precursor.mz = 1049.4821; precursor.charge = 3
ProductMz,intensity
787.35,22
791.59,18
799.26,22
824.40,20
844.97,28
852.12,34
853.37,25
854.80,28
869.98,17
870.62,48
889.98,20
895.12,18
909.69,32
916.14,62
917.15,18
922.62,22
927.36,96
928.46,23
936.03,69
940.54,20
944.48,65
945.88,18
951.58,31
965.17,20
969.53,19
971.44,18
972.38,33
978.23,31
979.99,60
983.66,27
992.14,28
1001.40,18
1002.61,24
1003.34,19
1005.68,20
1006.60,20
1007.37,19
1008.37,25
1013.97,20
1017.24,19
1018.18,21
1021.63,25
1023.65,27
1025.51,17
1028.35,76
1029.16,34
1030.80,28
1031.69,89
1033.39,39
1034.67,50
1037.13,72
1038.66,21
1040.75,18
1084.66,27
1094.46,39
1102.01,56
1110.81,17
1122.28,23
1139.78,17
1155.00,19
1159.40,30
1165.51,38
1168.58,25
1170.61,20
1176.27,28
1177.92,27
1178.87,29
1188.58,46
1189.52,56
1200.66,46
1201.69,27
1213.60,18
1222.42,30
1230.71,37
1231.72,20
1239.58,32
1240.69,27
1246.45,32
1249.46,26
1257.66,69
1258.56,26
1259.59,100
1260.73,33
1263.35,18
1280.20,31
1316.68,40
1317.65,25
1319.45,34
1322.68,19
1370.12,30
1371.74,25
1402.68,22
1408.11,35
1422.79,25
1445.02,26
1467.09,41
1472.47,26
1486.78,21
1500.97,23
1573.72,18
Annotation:
* 927.36 = y7
* 1200.66 = y9
* 1257.66 = y10
* 1371.74 = y11
* 852.12 = y14++
* 916.14 = y15++
* 979.99 = y17++
* 1102.01 = y19++
* 1230.71 = y21++
* 1280.20 = y22++
* 1467.09 = y25++
* 1188.58 = b10
* 1259.59 = b11
* 1316.68 = b12
* 844.97 = b15++
* 1110.81 = b20++
* 1500.97 = b26++
* 1170.61 = b10-H2O
* 787.35 = y13++ or b14++
* 944.48 = b8 or y16++
* 1573.72 = y13 or b14
* 928.46 = y7 isotope
* 1201.69 = y9 isotope
* 1258.56 = y10 isotope
* 1260.73 = b11 isotope
* 1317.65 = b12 isotope
Top hit: LTEDEVEKLMAGQEDSNGC[+57.0215]INYE[+57.0215]AFVK 50% / LTEDEVEKLMAGQEDSNGC[+57.0215]INYEAFVK[+57.0215] 15%
Measured neutral mass: 3145.424 Da

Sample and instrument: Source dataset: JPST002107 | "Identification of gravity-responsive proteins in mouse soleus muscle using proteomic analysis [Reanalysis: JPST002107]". The analysed material came from Mus musculus. Recorded for this sample: strain: C57BL/6J; material: soleus muscle; treatment: hypergravity. Protein cleavage by trypsin. The instrument used was LTQ Orbitrap Elite. Fragment masses are of low resolution, good to about 0.5 m/z.